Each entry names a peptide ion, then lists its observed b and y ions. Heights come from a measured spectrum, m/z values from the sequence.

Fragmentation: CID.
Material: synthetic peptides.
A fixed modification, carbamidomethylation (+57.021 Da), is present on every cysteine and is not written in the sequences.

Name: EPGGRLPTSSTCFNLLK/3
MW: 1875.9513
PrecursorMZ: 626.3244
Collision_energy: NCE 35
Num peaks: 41
227.10 6 b2
244.17 13 y4 2+
249.13 1 b5 2+
260.20 21 y2
284.12 6 b3
341.15 2 b4
354.20 2 b7 2+
373.28 28 y3
397.72 22 y6 2+
448.24 31 b9 2+
448.24 31 y7 2+
487.32 29 y4
491.75 35 b10 2+
491.75 35 y8 2+
497.25 4 b5
535.27 100 y9 2+
542.28 29 b11 2+
610.33 21 b6
622.29 1 b12 2+
634.32 76 y11 2+
634.39 76 y5
690.86 15 y12 2+
695.82 10 b13 2+
707.38 12 b7
752.85 16 b14 2+
768.91 14 y13 2+
794.42 97 y6
797.42 8 y14 2+
808.43 15 b8
809.39 10 b15 2+
825.94 16 y15 2+
865.93 11 b16 2+
895.46 56 b9
895.47 56 y7
982.50 18 b10
982.50 18 y8
1069.53 12 y9
1083.54 1 b11
1170.58 6 y10
1267.64 1 y11
1390.64 1 b13

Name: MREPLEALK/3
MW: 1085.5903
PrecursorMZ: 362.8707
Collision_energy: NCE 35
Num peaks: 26
144.58 1 b2 2+
147.11 6 y1
166.12 1 y3 2+
209.10 2 b3 2+
230.64 3 y4 2+
257.63 14 b4 2+
260.20 4 y2
287.18 1 y5 2+
288.15 2 b2
314.17 33 b5 2+
331.23 36 y3
335.71 6 y6 2+
378.69 32 b6 2+
400.23 1 y7 2+
414.21 5 b7 2+
417.19 6 b3
460.28 100 y4
470.75 2 b8 2+
478.28 27 y8 2+
514.24 26 b4
573.36 3 y5
627.33 10 b5
670.41 1 y6
756.37 1 b6
799.46 1 y7
827.41 1 b7

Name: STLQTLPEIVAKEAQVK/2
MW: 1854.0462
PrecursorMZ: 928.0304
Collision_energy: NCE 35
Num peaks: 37
302.17 1 b3
374.24 1 y3
430.23 1 b4
445.28 3 y4
493.31 1 y9 2+
531.28 3 b5
574.32 4 y5
606.35 3 y11 2+
641.37 1 b12 2+
644.36 5 b6
662.90 3 y12 2+
702.41 4 y6
713.42 4 y13 2+
741.41 1 b7
773.45 7 y7
777.45 8 y14 2+
805.44 2 b15 2+
833.99 7 y15 2+
854.98 2 b16 2+
870.46 1 b8
872.52 9 y8
884.51 2 y16 2+
983.54 1 b9
985.60 4 y9
1082.61 1 b10
1114.65 2 y10
1153.65 1 b11
1211.70 100 y11
1281.74 1 b12
1324.78 12 y12
1410.78 3 b13
1425.83 7 y13
1481.82 1 b14
1553.89 1 y14
1609.88 1 b15
1666.97 1 y15
1708.95 1 b16

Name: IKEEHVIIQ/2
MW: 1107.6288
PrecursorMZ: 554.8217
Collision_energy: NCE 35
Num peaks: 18
242.19 5 b2
260.16 45 y2
368.70 1 b6 2+
371.23 3 b3
373.24 11 y3
425.25 15 b7 2+
472.31 9 y4
481.79 48 b8 2+
498.28 8 y8 2+
500.27 5 b4
609.37 10 y5
637.33 12 b5
736.40 38 b6
738.41 5 y6
849.48 85 b7
867.46 18 y7
962.57 100 b8
995.55 1 y8

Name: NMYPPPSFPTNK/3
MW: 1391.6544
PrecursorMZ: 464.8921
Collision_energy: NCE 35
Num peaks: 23
147.11 5 y1
230.13 5 y4 2+
246.09 59 b2
261.16 7 y2
303.67 10 y5 2+
347.18 2 y6 2+
362.20 4 y3
409.15 39 b3
444.23 11 y8 2+
459.26 100 y4
492.76 17 y9 2+
506.21 8 b4
574.29 47 y10 2+
603.26 8 b5
606.32 8 y5
693.36 7 y6
700.31 1 b6
787.34 8 b7
790.41 2 y7
887.46 1 y8
934.41 3 b8
1031.47 1 b9
1132.51 1 b10

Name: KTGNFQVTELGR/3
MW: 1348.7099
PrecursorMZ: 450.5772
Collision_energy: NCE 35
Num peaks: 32
173.12 1 y3 2+
175.12 2 y1
201.11 5 b4 2+
230.15 5 b2
232.14 27 y2
237.64 2 y4 2+
274.64 1 b5 2+
287.17 1 b3
288.16 42 y5 2+
337.70 16 y6 2+
338.67 41 b6 2+
345.22 47 y3
388.21 58 b7 2+
401.21 7 b4
401.72 7 y7 2+
438.73 69 b8 2+
474.27 42 y4
475.26 12 y8 2+
503.25 28 b9 2+
532.28 1 y9 2+
548.28 13 b5
559.80 29 b10 2+
560.79 6 y10 2+
575.31 100 y5
588.31 6 b11 2+
611.31 4 y11 2+
674.38 34 y6
676.34 22 b6
775.41 22 b7
802.44 1 y7
876.46 2 b8
1005.50 1 b9

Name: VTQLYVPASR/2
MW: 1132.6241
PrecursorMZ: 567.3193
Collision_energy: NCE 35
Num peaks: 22
175.12 1 y1
201.12 2 b2
262.15 1 y2
265.16 1 y5 2+
329.18 17 b3
333.19 1 y3
346.69 1 y6 2+
403.23 1 y7 2+
430.24 100 y4
442.27 40 b4
467.26 51 y8 2+
517.79 12 y9 2+
529.31 65 y5
605.33 37 b5
692.37 98 y6
704.40 56 b6
801.45 1 b7
805.46 40 y7
872.49 1 b8
933.52 9 y8
959.52 1 b9
1034.56 1 y9

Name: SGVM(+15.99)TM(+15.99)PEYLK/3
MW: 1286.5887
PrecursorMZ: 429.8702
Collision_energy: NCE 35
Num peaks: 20
145.06 5 b2
147.11 3 y1
212.13 1 y3 2+
244.13 3 b3
260.20 2 y2
325.18 37 y5 2+
391.16 4 b4
398.70 2 y6 2+
423.26 29 y3
449.22 1 y7 2+
492.21 3 b5
552.30 4 y4
572.27 5 y9 2+
600.79 1 y10 2+
639.25 1 b6
649.36 100 y5
796.39 1 y6
865.34 1 b8
897.44 1 y7
1028.41 1 b9

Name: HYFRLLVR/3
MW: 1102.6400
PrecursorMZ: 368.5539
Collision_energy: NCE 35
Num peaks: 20
175.12 4 y1
194.14 1 y3 2+
250.68 1 y4 2+
274.19 4 y2
301.13 7 b2
302.65 5 b4 2+
328.73 1 y5 2+
359.20 2 b5 2+
387.27 4 y3
402.27 32 y6 2+
415.74 4 b6 2+
448.20 1 b3
465.27 5 b7 2+
483.80 100 y7 2+
500.36 4 y4
604.30 1 b4
656.46 1 y5
717.38 1 b5
830.47 1 b6
929.54 1 b7

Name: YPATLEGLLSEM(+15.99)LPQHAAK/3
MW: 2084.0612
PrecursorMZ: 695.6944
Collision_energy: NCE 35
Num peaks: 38
213.63 2 y4 2+
218.15 1 y2
261.12 5 b2
277.66 2 y5 2+
289.19 2 y3
326.18 9 y6 2+
332.16 4 b3
426.25 5 y4
433.21 3 b4
456.24 11 y8 2+
520.76 3 y9 2+
546.29 5 b5
554.30 2 y5
564.28 21 y10 2+
620.82 18 y11 2+
651.36 66 y6
675.33 13 b6
677.36 100 y12 2+
705.87 10 y13 2+
732.36 4 b7
764.44 14 y7
770.40 18 y14 2+
845.44 21 b8
877.46 37 y16 2+
898.95 5 b16 2+
911.48 14 y8
912.98 79 y17 2+
934.47 7 b17 2+
958.52 13 b9
961.51 20 y18 2+
969.99 7 b18 2+
1040.52 5 y9
1045.56 5 b10
1127.55 7 y10
1174.60 9 b11
1240.64 3 y11
1321.63 6 b12
1410.74 1 y13

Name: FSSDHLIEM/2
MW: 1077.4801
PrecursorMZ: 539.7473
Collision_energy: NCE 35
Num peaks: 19
235.11 9 b2
279.10 27 y2
322.14 2 b3
344.16 1 b6 2+
379.18 1 y6 2+
392.18 8 y3
400.70 8 b7 2+
422.70 2 y7 2+
437.17 17 b4
465.22 53 b8 2+
505.27 5 y4
574.23 4 b5
642.33 3 y5
687.31 16 b6
757.35 3 y6
800.39 100 b7
844.39 14 y7
929.44 63 b8
931.42 5 y8